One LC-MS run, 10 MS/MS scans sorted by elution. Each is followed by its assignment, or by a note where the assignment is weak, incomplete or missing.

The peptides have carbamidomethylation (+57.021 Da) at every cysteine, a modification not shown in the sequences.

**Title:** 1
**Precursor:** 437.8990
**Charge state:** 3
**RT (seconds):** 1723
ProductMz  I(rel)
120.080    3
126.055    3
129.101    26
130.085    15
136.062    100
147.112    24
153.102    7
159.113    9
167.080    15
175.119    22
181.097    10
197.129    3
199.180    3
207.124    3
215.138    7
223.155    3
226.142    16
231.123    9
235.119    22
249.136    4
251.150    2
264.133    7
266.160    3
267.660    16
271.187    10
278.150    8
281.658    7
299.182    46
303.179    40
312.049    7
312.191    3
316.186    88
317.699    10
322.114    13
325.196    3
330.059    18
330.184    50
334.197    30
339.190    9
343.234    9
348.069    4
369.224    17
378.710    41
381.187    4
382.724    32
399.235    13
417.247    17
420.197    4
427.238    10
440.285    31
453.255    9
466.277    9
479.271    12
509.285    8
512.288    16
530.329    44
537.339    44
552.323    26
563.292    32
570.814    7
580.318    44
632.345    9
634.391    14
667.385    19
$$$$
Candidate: RAAPTT[Phospho]PPPPVK
Match confidence: 0.50
Other possibilities: RAAPT[Phospho]TPPPPVK (prob. 0.50)
Protein match: NCK-interacting protein with SH3 domain (NCKIPSD, Q9NZQ3)
Precursor neutral mass: 1310.675 Da
Annotation (first sequence): y1 = 147.11, y3 = 343.23, y4 = 440.29, y5 = 537.34, y6 = 634.39, y6(2+) = 317.70, b3 = 299.18, y1-18 = 129.10, y1-17 = 130.09, b5-18 = 479.27, b6-98 = 580.32, b7-98(2+) = 339.19, a3 = 271.19

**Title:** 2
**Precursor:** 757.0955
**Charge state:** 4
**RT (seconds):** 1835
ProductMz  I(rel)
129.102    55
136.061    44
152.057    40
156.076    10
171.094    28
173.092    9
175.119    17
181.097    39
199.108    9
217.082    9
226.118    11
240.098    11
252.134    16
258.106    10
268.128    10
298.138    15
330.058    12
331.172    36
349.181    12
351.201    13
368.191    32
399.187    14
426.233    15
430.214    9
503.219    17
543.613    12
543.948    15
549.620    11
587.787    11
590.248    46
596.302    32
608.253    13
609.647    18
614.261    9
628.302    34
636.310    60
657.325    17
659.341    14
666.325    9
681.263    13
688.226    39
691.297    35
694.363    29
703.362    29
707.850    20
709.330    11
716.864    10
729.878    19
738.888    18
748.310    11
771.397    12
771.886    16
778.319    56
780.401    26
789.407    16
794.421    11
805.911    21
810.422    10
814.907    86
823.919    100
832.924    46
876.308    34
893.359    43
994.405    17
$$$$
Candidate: QEKPAEKPAETPVATSPTATDSTSGDSS[Phospho]R
Match confidence: 0.60
Other possibilities: QEKPAEKPAETPVATSPTATDSTSGDS[Phospho]SR (prob. 0.25)
Protein match: UV excision repair protein RAD23 homolog B (RAD23B, P54727)
Precursor neutral mass: 3024.353 Da
Annotation (first sequence): y1 = 175.12, y6 = 688.23, y8 = 876.31, y13(2+) = 681.26, b2 = 258.11, b13(2+) = 703.36, b14(2+) = 738.89, b15(2+) = 789.41, b16(2+) = 832.92, y3-98 = 331.17, y5-98 = 503.22, y6-98 = 590.25, y7-98 = 691.30, y8-98 = 778.32, y9-98 = 893.36, y10-98 = 994.41, b2-18 = 240.10, b3-18 = 368.19, b11-18(2+) = 596.30, b13-18(2+) = 694.36, b14-18(2+) = 729.88, b15-18(2+) = 780.40, b16-18(2+) = 823.92, internal AT = 173.09, internal TP-18 = 181.10, internal TP = 199.11, internal TD = 217.08, internal PAE = 298.14, internal PAET = 399.19, internal EKPA = 426.23

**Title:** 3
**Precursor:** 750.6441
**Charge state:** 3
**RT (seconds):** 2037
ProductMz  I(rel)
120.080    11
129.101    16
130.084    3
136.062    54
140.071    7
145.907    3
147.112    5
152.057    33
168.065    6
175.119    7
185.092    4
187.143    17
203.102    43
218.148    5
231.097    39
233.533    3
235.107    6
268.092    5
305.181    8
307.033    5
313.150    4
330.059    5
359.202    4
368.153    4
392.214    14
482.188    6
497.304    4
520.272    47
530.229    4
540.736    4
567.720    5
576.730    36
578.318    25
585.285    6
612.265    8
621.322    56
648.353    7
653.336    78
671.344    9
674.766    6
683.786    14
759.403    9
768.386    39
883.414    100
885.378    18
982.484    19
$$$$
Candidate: TEGTAHSSNTS[Phospho]DVDFTGASSAK
Match confidence: 0.50
Other possibilities: TEGTAHSSNT[Phospho]SDVDFTGASSAK (prob. 0.30); TEGTAHSS[Phospho]NTSDVDFTGASSAK (prob. 0.10); TEGTAHS[Phospho]SNTSDVDFTGASSAK (prob. 0.05)
Protein match: Metal-response element-binding transcription factor 2 (MTF2, Q9Y483)
Precursor neutral mass: 2248.910 Da
Annotation (first sequence): y1 = 147.11, y2 = 218.15, y3 = 305.18, y4 = 392.21, y6 = 520.27, y7 = 621.32, y8 = 768.39, y9 = 883.41, y10 = 982.48, b2 = 231.10, b9 = 885.38, y1-18 = 129.10, y1-17 = 130.08, y13-17(2+) = 674.77, a2 = 203.10, F immonium = 120.08

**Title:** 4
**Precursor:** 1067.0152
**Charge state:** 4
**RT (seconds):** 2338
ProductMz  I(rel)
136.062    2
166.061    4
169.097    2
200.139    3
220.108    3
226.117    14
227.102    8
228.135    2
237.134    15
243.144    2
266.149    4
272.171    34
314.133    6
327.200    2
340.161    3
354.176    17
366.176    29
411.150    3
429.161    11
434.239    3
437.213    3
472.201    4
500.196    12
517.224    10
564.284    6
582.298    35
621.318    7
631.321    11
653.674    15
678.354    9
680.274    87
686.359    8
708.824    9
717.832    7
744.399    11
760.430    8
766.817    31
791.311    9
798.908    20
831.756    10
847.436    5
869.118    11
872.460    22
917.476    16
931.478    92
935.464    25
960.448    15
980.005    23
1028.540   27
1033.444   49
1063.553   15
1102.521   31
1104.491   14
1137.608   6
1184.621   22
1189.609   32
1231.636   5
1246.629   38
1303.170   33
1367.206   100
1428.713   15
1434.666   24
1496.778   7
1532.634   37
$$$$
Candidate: VHEPPREDAAPTKPAPPAPPPPQNLQPESDAPQQPGSS[Phospho]PR
Match confidence: 0.75
Other possibilities: VHEPPREDAAPTKPAPPAPPPPQNLQPESDAPQQPGS[Phospho]SPR (prob. 0.10)
Protein match: Nuclear receptor corepressor 2 (NCOR2, Q9Y618)
Precursor neutral mass: 4264.032 Da
Annotation (first sequence): y2 = 272.17, y6 = 680.27, y9 = 1033.44, y9(2+) = 517.22, y10 = 1104.49, y14 = 1532.63, y14(2+) = 766.82, b2 = 237.13, b3 = 366.18, b8 = 960.45, b10 = 1102.52, b13 = 1428.71, b15(2+) = 798.91, b16(2+) = 847.44, b18(2+) = 931.48, b18(3+) = 621.32, b19(2+) = 980.01, b19(3+) = 653.67, b20(2+) = 1028.54, b23(2+) = 1189.61, b24(2+) = 1246.63, b25(2+) = 1303.17, b25(3+) = 869.12, b26(2+) = 1367.21, y6-98 = 582.30, y7-17 = 791.31, y9-98 = 935.46, y14-98 = 1434.67, y14-98(2+) = 717.83, internal AP = 169.10, internal NL-28 = 200.14, internal PQ = 226.12, internal EP = 227.10, internal NL = 228.14, internal PAP = 266.15, internal PES = 314.13, internal PTK = 327.20, internal PQN = 340.16, internal PQQ = 354.18, internal PESD = 429.16, internal PAPPA = 434.24, internal PPQN = 437.21, internal PESDA = 500.20, internal PPPPQN = 631.32, internal PPQNLQ = 678.35

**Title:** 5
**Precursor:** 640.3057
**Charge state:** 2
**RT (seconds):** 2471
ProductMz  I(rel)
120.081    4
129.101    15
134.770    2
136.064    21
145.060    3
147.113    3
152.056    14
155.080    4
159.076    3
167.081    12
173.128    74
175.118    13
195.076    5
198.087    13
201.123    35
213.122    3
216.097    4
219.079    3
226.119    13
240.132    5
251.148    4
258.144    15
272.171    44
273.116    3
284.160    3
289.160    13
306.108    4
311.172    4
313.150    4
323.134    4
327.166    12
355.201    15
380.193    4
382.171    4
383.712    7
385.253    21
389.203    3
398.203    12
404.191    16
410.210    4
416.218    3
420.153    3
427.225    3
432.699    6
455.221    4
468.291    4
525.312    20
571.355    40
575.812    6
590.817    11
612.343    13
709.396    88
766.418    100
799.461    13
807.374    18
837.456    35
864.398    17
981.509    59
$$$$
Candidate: SLGSAGPSGT[Phospho]LPR
Match confidence: 0.90
Other possibilities: SLGSAGPS[Phospho]GTLPR (prob. 0.05)
Protein match: RelA-associated inhibitor (PPP1R13L, Q8WUF5)
Precursor neutral mass: 1278.597 Da
Order not shown by the fragments: S1-L2, S4-A5, P7-T10
Annotation (first sequence): y1 = 175.12, y2 = 272.17, y3 = 385.25, y7 = 807.37, y7(2+) = 404.19, y8 = 864.40, y8(2+) = 432.70, b2 = 201.12, b3 = 258.14, y4-98 = 468.29, y5-98 = 525.31, y6-98 = 612.34, y7-98 = 709.40, y7-98(2+) = 355.20, y8-98 = 766.42, y8-98(2+) = 383.71, y9-98 = 837.46, y11-98 = 981.51, b3-18 = 240.13, b4-18 = 327.17, b5-18 = 398.20, b6-18 = 455.22, a2 = 173.13, internal GS = 145.06, internal GP = 155.08, internal SA = 159.08, internal GSA-18 = 198.09, internal GSA = 216.10, internal AGP = 226.12, internal GSAG = 273.12, internal SAGP = 313.15

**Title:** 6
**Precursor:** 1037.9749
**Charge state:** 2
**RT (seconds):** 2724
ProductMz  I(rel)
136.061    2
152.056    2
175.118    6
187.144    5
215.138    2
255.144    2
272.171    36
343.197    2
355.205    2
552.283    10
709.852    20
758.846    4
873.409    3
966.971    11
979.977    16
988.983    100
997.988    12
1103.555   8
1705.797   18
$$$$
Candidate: TLQTDSIDSFETQRT[Phospho]PR
Match confidence: 0.80
Other possibilities: TLQTDSIDS[Phospho]FETQRTPR (prob. 0.05)
Protein match: Retinoblastoma-associated protein (RB1, P06400)
Precursor neutral mass: 2073.935 Da
Annotation (first sequence): y1 = 175.12, y2 = 272.17, y12(2+) = 758.85, b2 = 215.14, b3 = 343.20, y2-17 = 255.14, y3-98 = 355.21, y9-98 = 1103.56, y9-98(2+) = 552.28, y12-98(2+) = 709.85, b15-98 = 1705.80, a2 = 187.14, prec-98(2+) = 988.98

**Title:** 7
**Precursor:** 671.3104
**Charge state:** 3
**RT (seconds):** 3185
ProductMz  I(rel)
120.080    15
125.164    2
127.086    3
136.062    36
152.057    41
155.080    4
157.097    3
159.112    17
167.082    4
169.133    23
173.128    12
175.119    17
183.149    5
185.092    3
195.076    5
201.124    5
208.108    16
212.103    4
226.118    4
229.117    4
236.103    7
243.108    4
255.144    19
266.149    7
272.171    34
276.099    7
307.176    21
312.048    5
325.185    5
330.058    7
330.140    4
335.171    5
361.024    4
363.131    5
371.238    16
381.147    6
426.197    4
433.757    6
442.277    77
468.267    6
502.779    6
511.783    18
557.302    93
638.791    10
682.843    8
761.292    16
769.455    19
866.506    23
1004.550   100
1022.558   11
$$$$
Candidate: AGM[Oxidation]SSNQSISS[Phospho]PVLDAVPR
Match confidence: 0.95
Other possibilities: AGM[Oxidation]SSNQSIS[Phospho]SPVLDAVPR (prob. 0.05)
Protein match: Serine/arginine repetitive matrix protein 2 (SRRM2, Q9UQ35)
Precursor neutral mass: 2010.909 Da
Order not shown by the fragments: A1-M3, S5-S11, V13-L14
Annotation (first sequence): y1 = 175.12, y2 = 272.17, y3 = 371.24, y4 = 442.28, y5 = 557.30, y7 = 769.46, y8 = 866.51, y8(2+) = 433.76, b3 = 276.10, b4 = 363.13, y2-17 = 255.14, y9-98(2+) = 468.27, y10-98 = 1022.56, y10-98(2+) = 511.78, b3-64 = 212.10, b8-18 = 761.29, internal SI-28 = 173.13, internal SI = 201.12, internal LD = 229.12, internal NQ = 243.11, internal SNQ = 330.14

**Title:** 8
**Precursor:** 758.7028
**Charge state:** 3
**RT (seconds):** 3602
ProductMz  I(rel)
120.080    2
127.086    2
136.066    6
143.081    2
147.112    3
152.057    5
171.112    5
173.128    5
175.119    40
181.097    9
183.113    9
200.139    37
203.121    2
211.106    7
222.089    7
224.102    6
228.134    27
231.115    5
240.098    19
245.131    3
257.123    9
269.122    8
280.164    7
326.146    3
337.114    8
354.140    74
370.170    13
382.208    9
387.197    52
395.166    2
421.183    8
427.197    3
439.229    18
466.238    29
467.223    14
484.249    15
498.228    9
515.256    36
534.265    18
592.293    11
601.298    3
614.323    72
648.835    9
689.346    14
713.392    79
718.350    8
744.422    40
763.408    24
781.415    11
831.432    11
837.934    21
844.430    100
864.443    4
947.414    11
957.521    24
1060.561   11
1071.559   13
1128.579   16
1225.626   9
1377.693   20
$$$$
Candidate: QQNLPTVTS[Phospho]PGNLMVVQPDR
Match confidence: 0.80
Other possibilities: QQNLPTVT[Phospho]SPGNLMVVQPDR (prob. 0.15); QQNLPT[Phospho]VTSPGNLMVVQPDR (prob. 0.05)
Protein match: Phosphoinositide 3-kinase adapter protein 1 (PIK3AP1, Q6ZUJ8)
Precursor neutral mass: 2273.087 Da
Annotation (first sequence): y1 = 175.12, y3 = 387.20, y4 = 515.26, y5 = 614.32, y6 = 713.39, y7 = 844.43, y8 = 957.52, y9 = 1071.56, y10 = 1128.58, y11 = 1225.63, b2 = 257.12, b4 = 484.25, b7 = 781.42, y3-17 = 370.17, y4-17 = 498.23, b2-17 = 240.10, b3-17 = 354.14, b4-18 = 466.24, b4-17 = 467.22, b7-18 = 763.41, internal NL-28 = 200.14, internal MV-28 = 203.12, internal NL = 228.13, internal MV = 231.12, internal LM = 245.13, internal PGN = 269.12, internal PGNL = 382.21

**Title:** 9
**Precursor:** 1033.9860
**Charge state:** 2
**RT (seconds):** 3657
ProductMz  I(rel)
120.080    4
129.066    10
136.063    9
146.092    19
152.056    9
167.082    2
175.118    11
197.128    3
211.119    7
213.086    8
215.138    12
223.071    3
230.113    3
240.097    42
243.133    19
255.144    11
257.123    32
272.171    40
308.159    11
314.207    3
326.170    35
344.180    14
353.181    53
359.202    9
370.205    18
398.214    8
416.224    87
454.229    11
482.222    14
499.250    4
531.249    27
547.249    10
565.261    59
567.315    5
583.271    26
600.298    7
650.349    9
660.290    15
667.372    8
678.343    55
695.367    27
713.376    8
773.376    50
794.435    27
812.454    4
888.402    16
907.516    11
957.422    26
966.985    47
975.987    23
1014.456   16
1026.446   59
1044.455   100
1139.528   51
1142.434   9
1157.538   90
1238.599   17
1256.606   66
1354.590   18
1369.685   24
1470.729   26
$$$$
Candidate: QQLETLVLSS[Phospho]DLEDGSPR
Match confidence: 0.90
Other possibilities: QQLETLVLS[Phospho]SDLEDGSPR (prob. 0.10)
Protein match: Caspase recruitment domain-containing protein 9 (CARD9, Q9H257)
Precursor neutral mass: 2065.957 Da
Order not shown by the fragments: S9-S10
Annotation (first sequence): y1 = 175.12, y2 = 272.17, y3 = 359.20, y4 = 416.22, y5 = 531.25, y6 = 660.29, y7 = 773.38, y8 = 888.40, y10 = 1142.43, y12 = 1354.59, b2 = 257.12, b3 = 370.21, b4 = 499.25, b5 = 600.30, b6 = 713.38, b7 = 812.45, y2-17 = 255.14, y4-18 = 398.21, y9-98 = 957.42, y10-98 = 1044.46, y11-98 = 1157.54, y12-98 = 1256.61, y13-98 = 1369.69, y14-98 = 1470.73, b2-17 = 240.10, b3-17 = 353.18, b4-17 = 482.22, b5-17 = 583.27, b6-18 = 695.37, b7-18 = 794.44, b8-18 = 907.52, internal TL-18 = 197.13, internal TL = 215.14, internal LE = 243.13, internal TLV = 314.21, internal LET-18 = 326.17, internal LET = 344.18

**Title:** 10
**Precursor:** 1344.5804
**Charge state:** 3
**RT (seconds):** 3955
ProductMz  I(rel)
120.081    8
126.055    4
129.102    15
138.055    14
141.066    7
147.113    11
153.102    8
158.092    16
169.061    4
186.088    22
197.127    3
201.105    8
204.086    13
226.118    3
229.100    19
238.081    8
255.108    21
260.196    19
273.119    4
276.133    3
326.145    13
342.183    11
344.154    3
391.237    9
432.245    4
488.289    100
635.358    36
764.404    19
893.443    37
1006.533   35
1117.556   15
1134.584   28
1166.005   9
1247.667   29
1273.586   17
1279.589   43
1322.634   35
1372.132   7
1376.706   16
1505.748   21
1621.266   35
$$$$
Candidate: NASAS[Phospho]FQELEDKKELS[Phospho]EESEDEELQLEEFPMLK
Match confidence: 0.30
Other possibilities: NASAS[Phospho]FQELEDKKELSEES[Phospho]EDEELQLEEFPMLK (prob. 0.30); NASASFQELEDKKELS[Phospho]EES[Phospho]EDEELQLEEFPMLK (prob. 0.25)
Protein match: DnaJ homolog subfamily C member 2 (DNAJC2, Q99543)
Precursor neutral mass: 4030.719 Da
Annotation (first sequence): y1 = 147.11, y2 = 260.20, y3 = 391.24, y4 = 488.29, y5 = 635.36, y6 = 764.40, y7 = 893.44, y8 = 1006.53, y9 = 1134.58, y10 = 1247.67, y11 = 1376.71, y12 = 1505.75, b2 = 186.09, b3 = 273.12, b4 = 344.15, y1-18 = 129.10, y9-17 = 1117.56, b2-17 = 169.06, b3-18 = 255.11, b4-18 = 326.15, a2 = 158.09, internal PM-28 = 201.11, internal PM = 229.10, internal FQ = 276.13, internal PML = 342.18, F immonium = 120.08

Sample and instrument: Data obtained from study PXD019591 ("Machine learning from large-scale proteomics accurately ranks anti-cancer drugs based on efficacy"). Taxon: Homo sapiens. The sample was digested using trypsin. Instrument for these spectra: Q Exactive Plus.